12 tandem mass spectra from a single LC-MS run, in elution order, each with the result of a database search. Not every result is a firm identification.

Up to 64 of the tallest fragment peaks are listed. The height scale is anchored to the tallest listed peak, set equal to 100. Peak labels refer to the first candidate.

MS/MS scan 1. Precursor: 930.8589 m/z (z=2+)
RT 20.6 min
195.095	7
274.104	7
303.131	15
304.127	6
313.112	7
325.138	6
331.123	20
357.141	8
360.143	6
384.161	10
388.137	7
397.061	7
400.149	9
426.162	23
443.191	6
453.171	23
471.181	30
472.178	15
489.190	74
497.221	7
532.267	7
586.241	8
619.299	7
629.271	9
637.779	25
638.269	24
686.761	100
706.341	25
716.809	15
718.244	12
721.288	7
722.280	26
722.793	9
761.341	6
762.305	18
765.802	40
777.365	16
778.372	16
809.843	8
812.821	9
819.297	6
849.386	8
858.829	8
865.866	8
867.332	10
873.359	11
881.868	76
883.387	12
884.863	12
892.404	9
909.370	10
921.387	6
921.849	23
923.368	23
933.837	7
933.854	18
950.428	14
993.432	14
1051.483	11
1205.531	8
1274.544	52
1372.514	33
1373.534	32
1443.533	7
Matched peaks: [(532.267, "y4+"), (619.299, "y5+ +S"), (706.341, "y6+ +S"), (777.365, "y7+ +A"), (892.404, "y8+ +D"), (993.432, "y9+ +T"), (497.221, "y9++"), (1372.514, "y12+ +PS(ph)D"), (686.761, "y12++"), (1443.533, "y13+ +A"), (722.280, "y13++"), (765.802, "y14++ +S"), (858.829, "y16++ +GE"), (331.123, "b4+"), (489.190, "b6+ +SA"), (586.241, "b7+ +P"), (1274.544, "y12-H3PO4+"), (637.779, "y12-H3PO4++"), (716.809, "y14-H3PO4++"), (809.843, "y16-H3PO4++"), (313.112, "b4-H2O+"), (400.149, "b5-H2O+"), (471.181, "b6-H2O+"), (881.868, "p-H3PO4++"), (921.849, "p-H2O++"), (778.372, "y7+ 13C")]
Sequence: GSGESAPS(ph)DTDASSEVER
Probability correct: 98%
Molecular formula: C68H110N21O38P | Protein: Tectonin beta-propeller repeat-containing protein 1 (TECPR1, Q7Z6L1) | Location: 405-422

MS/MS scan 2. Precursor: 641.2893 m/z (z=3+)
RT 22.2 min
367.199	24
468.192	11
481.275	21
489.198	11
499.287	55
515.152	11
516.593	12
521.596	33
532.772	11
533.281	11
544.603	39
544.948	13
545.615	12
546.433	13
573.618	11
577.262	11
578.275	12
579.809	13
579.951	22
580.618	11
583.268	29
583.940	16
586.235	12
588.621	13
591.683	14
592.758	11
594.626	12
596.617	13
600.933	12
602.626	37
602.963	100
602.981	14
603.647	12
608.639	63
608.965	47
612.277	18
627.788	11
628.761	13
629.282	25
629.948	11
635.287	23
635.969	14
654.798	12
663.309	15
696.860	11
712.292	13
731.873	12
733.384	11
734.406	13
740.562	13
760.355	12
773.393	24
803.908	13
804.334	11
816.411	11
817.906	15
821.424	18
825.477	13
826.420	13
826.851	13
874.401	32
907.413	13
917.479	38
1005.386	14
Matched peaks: [(499.287, "y5+"), (733.384, "y7+ +PH"), (367.199, "y7++"), (917.479, "y9+ +PS"), (532.772, "y10++ +F"), (696.860, "y13++ +AEK"), (874.401, "y16++ +STS(ph)"), (583.268, "y16+++"), (612.277, "y17+++ +S"), (1005.386, "b9+"), (712.292, "b13++"), (804.334, "b15++ +PS"), (481.275, "y5-H2O+"), (907.413, "b9-H3PO4+"), (586.235, "b11-H2O++"), (663.309, "b13-H3PO4++"), (608.639, "p-H3PO4+++"), (635.287, "p-H2O+++")]
Sequence: SSSTS(ph)AEKFPSPHPSPAK
Probability correct: 25%
Could also be: SSS(ph)TSAEKFPSPHPSPAK 25%; SSST(ph)SAEKFPSPHPSPAK 15%; S(ph)SSTSAEKFPSPHPSPAK 10%

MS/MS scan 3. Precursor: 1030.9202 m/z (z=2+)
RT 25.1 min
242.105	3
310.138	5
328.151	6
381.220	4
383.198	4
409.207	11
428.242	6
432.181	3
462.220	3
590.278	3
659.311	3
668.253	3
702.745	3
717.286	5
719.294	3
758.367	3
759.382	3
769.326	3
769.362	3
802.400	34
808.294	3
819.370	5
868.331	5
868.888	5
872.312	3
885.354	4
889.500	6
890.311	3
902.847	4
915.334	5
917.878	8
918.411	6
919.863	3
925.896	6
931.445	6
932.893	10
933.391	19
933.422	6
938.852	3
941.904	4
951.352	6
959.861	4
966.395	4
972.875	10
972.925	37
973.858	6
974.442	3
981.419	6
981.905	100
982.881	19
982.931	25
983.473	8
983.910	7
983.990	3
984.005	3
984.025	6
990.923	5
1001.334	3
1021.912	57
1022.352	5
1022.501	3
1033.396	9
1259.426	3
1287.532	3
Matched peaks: [(802.400, "y7+"), (931.445, "y8+ +E"), (917.878, "y15++"), (966.395, "y16++ +P"), (328.151, "b3+ +EPT"), (590.278, "b5+ +VY"), (872.312, "b7+ +S(ph)D"), (1001.334, "b8+ +E"), (1259.426, "b10+ +EE"), (1287.532, "y11-NH3+"), (868.888, "y15-H3PO4++"), (310.138, "b3-H2O+"), (409.207, "b4-H2O+"), (659.311, "b6-H3PO4+"), (1021.912, "p-H2O++")]
Sequence: EPTVYS(ph)DEEEPKDESAR
Probability correct: 85%
Could also be: EPTVY(ph)SDEEEPKDESAR 15%
Molecular formula: C82H126N21O39P | Protein: Membrane-associated progesterone receptor component 1 (PGRMC1, O00264) | Location: 176-192

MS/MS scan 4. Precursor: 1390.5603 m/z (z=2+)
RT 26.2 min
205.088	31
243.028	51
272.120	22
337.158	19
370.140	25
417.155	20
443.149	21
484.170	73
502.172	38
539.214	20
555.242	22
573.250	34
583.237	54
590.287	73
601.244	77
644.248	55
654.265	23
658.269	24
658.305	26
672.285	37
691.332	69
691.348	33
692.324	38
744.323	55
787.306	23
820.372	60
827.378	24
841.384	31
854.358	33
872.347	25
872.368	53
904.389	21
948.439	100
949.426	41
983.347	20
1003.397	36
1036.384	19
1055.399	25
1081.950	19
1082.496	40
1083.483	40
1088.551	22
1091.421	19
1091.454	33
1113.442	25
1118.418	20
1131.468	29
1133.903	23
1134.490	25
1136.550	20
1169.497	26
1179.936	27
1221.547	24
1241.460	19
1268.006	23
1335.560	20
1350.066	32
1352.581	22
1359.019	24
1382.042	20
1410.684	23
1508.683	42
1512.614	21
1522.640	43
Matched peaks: [(590.287, "y6+"), (691.332, "y7+ +T"), (820.372, "y8+ +E"), (948.439, "y9+ +Q"), (1134.490, "y11+ +GE"), (1221.547, "y12+ +S"), (1522.640, "y15+ +EGD"), (502.172, "b5+"), (601.244, "b6+ +V"), (672.285, "b7+ +A"), (872.368, "b9+ +AE"), (1081.950, "y21-NH3++"), (1131.468, "y22-NH3++"), (484.170, "b5-H2O+"), (583.237, "b6-H2O+"), (654.265, "b7-H2O+"), (854.358, "b9-H2O+"), (1241.460, "b12-NH3+"), (573.250, "a6+"), (1382.042, "p-NH3++")]
Sequence: EDAEGVAAEEEQEGDSGEQETGATDAR
Probability correct: 90%
Molecular formula: C107H166N32O55 | Protein: DnaJ homolog subfamily C member 1 (DNAJC1, Q96KC8) | Location: 415-441

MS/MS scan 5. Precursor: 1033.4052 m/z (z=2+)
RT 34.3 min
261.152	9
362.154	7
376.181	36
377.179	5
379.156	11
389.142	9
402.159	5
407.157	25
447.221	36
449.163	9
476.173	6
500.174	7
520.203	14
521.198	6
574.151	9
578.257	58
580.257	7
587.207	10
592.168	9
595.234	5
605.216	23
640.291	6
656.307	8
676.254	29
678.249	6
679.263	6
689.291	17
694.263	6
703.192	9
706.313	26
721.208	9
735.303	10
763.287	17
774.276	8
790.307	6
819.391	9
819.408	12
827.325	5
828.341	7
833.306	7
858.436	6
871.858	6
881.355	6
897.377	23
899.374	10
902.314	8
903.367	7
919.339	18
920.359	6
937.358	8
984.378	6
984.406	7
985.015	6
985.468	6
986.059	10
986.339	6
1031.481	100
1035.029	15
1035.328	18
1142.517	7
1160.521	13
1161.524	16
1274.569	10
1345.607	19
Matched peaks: [(261.152, "y3+ +GGK"), (376.181, "y4+ +N(deam)"), (447.221, "y5+ +A"), (578.257, "y6+ +M"), (706.313, "y7+ +Q"), (819.408, "y8+ +L"), (1031.481, "y10+ +PD"), (1160.521, "y11+ +E"), (1274.569, "y12+ +N"), (1345.607, "y13+ +A"), (592.168, "b5+"), (721.208, "b6+ +E"), (1035.328, "b9+ +ANE"), (689.291, "y7-NH3+"), (1142.517, "y11-H2O+"), (897.377, "y17-H2O++"), (407.157, "b4-H3PO4+"), (574.151, "b5-H2O+"), (703.192, "b6-H2O+"), (694.263, "b7-H3PO4+"), (937.358, "b9-H3PO4+"), (984.406, "p-H3PO4++"), (402.159, "int(SEAN)"), (656.307, "int(PDLQMA)"), (1161.524, "y11+ 13C")]
Sequence: S(ph)SSYSEANEPDLQMAN(deam)GGK
Probability correct: 80%

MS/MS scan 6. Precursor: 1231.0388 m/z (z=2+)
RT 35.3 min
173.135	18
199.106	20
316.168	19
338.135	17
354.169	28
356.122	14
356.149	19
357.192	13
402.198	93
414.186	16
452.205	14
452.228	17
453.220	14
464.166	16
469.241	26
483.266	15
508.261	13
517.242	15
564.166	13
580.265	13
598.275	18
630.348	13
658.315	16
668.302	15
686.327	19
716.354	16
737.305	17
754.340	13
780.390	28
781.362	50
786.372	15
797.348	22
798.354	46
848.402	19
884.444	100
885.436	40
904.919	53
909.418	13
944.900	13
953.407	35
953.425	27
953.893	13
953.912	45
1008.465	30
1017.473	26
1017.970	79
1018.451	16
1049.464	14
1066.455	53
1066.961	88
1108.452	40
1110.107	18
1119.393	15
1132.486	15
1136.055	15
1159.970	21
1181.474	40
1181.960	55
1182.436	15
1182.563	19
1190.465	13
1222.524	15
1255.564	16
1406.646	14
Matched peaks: [(402.198, "y4+"), (716.354, "y7+ +KGE"), (884.444, "y9+ +PA"), (1108.452, "y11+ +GS(ph)"), (953.407, "y18++"), (1066.455, "y20++ +PE"), (781.362, "b7+"), (909.418, "b8+ +Q"), (944.900, "y18-NH3++"), (1017.473, "y20-H3PO4++"), (1222.524, "p-NH3++"), (580.265, "int(PEPQQ)"), (953.912, "y18++ 13C"), (1066.961, "y20++ 13C")]
Sequence: SLEPEPQQSLEDGS(ph)PAKGEPSQA
Probability correct: 70%

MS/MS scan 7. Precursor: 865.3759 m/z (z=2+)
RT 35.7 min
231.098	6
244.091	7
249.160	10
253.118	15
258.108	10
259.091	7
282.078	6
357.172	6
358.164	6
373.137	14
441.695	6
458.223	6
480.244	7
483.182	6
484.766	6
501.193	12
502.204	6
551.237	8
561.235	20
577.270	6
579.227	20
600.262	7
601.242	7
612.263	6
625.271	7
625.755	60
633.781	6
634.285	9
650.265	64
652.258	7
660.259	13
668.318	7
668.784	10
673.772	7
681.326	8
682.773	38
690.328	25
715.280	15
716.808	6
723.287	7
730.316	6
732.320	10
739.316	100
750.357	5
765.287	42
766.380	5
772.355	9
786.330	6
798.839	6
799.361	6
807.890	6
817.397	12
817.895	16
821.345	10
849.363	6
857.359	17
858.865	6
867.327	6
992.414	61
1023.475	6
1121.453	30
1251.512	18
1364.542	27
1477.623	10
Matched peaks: [(253.118, "y2+ +YA"), (480.244, "y4+ +NL"), (579.227, "b5+"), (650.265, "b6+ +A"), (765.287, "b7+ +D"), (992.414, "b9+ +VQ"), (1121.453, "b10+ +E"), (561.235, "b10++"), (625.755, "b11++ +E"), (1364.542, "b12+ +N"), (682.773, "b12++"), (1477.623, "b13+ +L"), (739.316, "b13++"), (849.363, "y7-NH3+"), (766.380, "b8-H3PO4+"), (1023.475, "b10-H3PO4+"), (633.781, "b12-H3PO4++"), (673.772, "b12-H2O++"), (690.328, "b13-H3PO4++"), (730.316, "b13-H2O++"), (231.098, "int(EE-CO)"), (244.091, "int(EN)"), (258.108, "int(QE)"), (259.091, "int(EE)"), (501.193, "int(QEEN)"), (634.285, "b12-H3PO4++ 13C")]
Sequence: RSS(ph)PAADVQEENLYA
Probability correct: 80%
Could also be: RS(ph)SPAADVQEENLYA 15%
Protein: Leukocyte immunoglobulin-like receptor subfamily B member 3 (LILRB3, O75022) | Location: 501-515

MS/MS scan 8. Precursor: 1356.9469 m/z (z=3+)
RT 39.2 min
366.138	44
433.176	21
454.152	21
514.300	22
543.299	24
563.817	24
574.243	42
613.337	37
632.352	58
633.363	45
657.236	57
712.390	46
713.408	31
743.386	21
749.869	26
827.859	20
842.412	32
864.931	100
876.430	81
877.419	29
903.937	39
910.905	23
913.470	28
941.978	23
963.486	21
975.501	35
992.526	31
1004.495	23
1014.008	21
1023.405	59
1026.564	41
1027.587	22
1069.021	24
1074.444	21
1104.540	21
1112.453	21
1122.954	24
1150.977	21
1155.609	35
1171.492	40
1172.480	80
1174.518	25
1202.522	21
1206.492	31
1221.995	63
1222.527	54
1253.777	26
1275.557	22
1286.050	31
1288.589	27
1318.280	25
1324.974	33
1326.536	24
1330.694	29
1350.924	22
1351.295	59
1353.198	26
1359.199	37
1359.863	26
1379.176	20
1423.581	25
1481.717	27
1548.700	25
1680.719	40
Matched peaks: [(632.352, "y6+"), (876.430, "y8+ +DE"), (975.501, "y9+ +V"), (1104.540, "y10+ +E"), (1122.954, "y19++"), (1171.492, "y20++ +P"), (1221.995, "y21++ +T"), (1286.050, "y22++ +Q"), (613.337, "b6+"), (712.390, "b7+ +V"), (913.470, "b9+ +SN"), (1026.564, "b10+ +I"), (749.869, "b14++"), (963.486, "b18++"), (743.386, "y7-H2O+"), (1481.717, "b14-NH3+"), (903.937, "b17-H2O++"), (1004.495, "b19-NH3++"), (1350.924, "p-H2O+++"), (1351.295, "p-NH3+++")]
Sequence: KVQGEAVSNIQENTQTPTVQEES(ph)EEEEVDETGVEVK
Probability correct: 75%
Could also be: KVQGEAVSNIQENTQTPT(ph)VQEESEEEEVDETGVEVK 10%; KVQGEAVSNIQENTQT(ph)PTVQEESEEEEVDETGVEVK 5%
Protein: Nascent polypeptide-associated complex subunit alpha (NACA, Q13765) | Location: 144-179

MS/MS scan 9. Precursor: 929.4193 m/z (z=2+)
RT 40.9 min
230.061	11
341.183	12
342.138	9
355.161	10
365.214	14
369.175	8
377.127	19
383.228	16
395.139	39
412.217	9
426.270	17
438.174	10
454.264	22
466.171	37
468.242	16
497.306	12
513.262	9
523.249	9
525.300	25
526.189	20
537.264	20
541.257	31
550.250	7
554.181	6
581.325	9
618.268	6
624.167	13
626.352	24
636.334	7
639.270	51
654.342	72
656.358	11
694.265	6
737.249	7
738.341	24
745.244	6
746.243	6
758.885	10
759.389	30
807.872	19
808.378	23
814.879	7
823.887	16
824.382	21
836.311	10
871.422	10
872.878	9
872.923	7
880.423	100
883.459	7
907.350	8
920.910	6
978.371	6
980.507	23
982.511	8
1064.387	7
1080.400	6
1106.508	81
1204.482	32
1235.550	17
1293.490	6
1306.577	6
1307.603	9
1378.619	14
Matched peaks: [(342.138, "y3+ +GEH"), (624.167, "y5+ +S(ph)N(deam)"), (737.249, "y6+ +I"), (836.311, "y7+ +V"), (907.350, "y8+ +A"), (978.371, "y9+ +A"), (1204.482, "y11+ +PE"), (872.878, "y17++"), (383.228, "b4+"), (454.264, "b5+ +A"), (525.300, "b6+ +A"), (654.342, "b7+ +E"), (526.189, "y5-H3PO4+"), (639.270, "y6-H3PO4+"), (738.341, "y7-H3PO4+"), (1106.508, "y11-H3PO4+"), (1235.550, "y12-H3PO4+"), (618.268, "y12-H3PO4++"), (1306.577, "y13-H3PO4+"), (694.265, "y13-NH3++"), (823.887, "y17-H3PO4++"), (365.214, "b4-H2O+"), (636.334, "b7-H2O+"), (426.270, "a5+"), (497.306, "a6+"), (626.352, "a7+"), (880.423, "p-H3PO4++"), (920.910, "p-NH3++"), (369.175, "int(AAEP)"), (412.217, "int(PATAA)"), (468.242, "int(PEAAV)"), (541.257, "int(PATAAE)"), (581.325, "int(PEAAVI)"), (824.382, "y17-H3PO4++ 13C")]
Sequence: LPATAAEPEAAVIS(ph)N(deam)GEH
Probability correct: 70%

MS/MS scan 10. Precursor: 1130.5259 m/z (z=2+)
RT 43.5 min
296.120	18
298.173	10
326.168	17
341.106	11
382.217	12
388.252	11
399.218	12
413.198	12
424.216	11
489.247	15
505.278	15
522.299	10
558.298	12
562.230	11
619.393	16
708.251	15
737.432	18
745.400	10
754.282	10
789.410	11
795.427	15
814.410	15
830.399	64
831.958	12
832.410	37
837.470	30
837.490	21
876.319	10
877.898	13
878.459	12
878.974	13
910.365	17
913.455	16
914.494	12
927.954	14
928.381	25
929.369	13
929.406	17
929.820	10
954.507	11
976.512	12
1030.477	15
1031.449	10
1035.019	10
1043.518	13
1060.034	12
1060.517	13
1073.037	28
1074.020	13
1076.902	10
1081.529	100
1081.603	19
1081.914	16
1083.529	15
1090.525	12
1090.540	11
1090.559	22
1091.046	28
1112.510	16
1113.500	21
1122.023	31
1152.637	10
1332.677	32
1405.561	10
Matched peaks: [(522.299, "y4+"), (837.490, "y7+ +TTL"), (1332.677, "y12+"), (1030.477, "y18++"), (928.381, "b8+"), (505.278, "y4-NH3+"), (830.399, "b8-H3PO4+"), (910.365, "b8-H2O+"), (1405.561, "b13-H2O+"), (1081.529, "p-H3PO4++"), (1122.023, "p-NH3++")]
Sequence: ISTSESRS(ph)PPEGDTTLFLSR
Probability correct: 40%
Could also be: ISTSES(ph)RSPPEGDTTLFLSR 5%; ISTS(ph)ESRSPPEGDTTLFLSR 5%

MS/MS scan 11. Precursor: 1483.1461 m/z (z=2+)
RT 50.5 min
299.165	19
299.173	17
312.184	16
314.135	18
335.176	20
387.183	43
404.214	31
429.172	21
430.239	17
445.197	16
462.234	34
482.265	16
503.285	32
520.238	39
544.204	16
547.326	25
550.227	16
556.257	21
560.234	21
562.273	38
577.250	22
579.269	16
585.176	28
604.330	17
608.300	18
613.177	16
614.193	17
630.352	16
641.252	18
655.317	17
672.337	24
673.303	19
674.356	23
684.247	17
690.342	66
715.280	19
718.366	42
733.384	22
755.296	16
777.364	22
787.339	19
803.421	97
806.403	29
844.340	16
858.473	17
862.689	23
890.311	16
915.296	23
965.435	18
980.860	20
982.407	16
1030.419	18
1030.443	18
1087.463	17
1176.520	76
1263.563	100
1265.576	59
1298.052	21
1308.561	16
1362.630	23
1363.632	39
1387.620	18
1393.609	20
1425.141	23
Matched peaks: [(404.214, "y3+ +QEK"), (503.285, "y4+ +V"), (604.330, "y5+ +T"), (718.366, "y6+ +N"), (965.435, "y8+ +C(cam)S"), (1176.520, "y10+ +PN"), (1263.563, "y11+ +S"), (1362.630, "y12+ +V"), (299.173, "b3+ +GIQ"), (462.234, "b4+ +Y"), (690.342, "b6+ +ID"), (803.421, "b7+ +L"), (387.183, "y3-NH3+"), (672.337, "b6-H2O+"), (520.238, "int(QYID)"), (1363.632, "y12+ 13C")]
Sequence: GIQYIDLSS(ph)DSEDVVSPNC(cam)SNTVQEK as its M+1 isotope
Probability correct: 35%
Could also be: GIQYIDLSSDS(ph)EDVVSPNC(cam)SNTVQEK as its M+1 isotope 35%; GIQYIDLS(ph)SDSEDVVSPNC(cam)SNTVQEK as its M+1 isotope 20%
Protein: SWI/SNF-related matrix-associated actin-dependent regulator of chromatin subfamily A containing DEAD/H box 1 (SMARCAD1, Q9H4L7) | Location: 88-113

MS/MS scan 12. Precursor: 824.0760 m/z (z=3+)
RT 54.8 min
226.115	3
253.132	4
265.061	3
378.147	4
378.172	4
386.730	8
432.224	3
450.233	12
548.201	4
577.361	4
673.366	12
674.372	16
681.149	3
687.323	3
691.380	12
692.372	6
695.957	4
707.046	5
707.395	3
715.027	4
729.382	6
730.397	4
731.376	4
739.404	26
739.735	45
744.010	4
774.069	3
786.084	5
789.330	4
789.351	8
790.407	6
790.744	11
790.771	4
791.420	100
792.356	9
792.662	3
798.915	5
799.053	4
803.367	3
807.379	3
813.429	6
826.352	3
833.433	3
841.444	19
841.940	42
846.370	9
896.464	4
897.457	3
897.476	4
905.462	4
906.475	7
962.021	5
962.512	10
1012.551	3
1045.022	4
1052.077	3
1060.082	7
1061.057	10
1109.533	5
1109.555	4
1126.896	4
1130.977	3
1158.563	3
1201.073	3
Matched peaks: [(253.132, "y2+ +PH"), (841.444, "y17++"), (905.462, "y18++ +Q"), (962.021, "y19++ +L"), (1060.082, "y21++ +PV"), (739.404, "y22+++ +P"), (548.201, "b5+"), (789.351, "b7+ +LQ"), (846.370, "b8+ +G"), (1109.555, "b22++"), (896.464, "y18-H2O++"), (450.233, "b5-H3PO4+"), (691.380, "b7-H3PO4+"), (791.420, "p-H3PO4+++"), (739.735, "y22+++ 13C")]
Sequence: S(ph)SPPVLQGPAPAGFSQHPGLLVPH
Probability correct: 30%
Could also be: SS(ph)PPVLQGPAPAGFSQHPGLLVPH 25%

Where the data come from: The origin of the sample is Homo sapiens. Protein cleavage by trypsin. The data come from autoflex.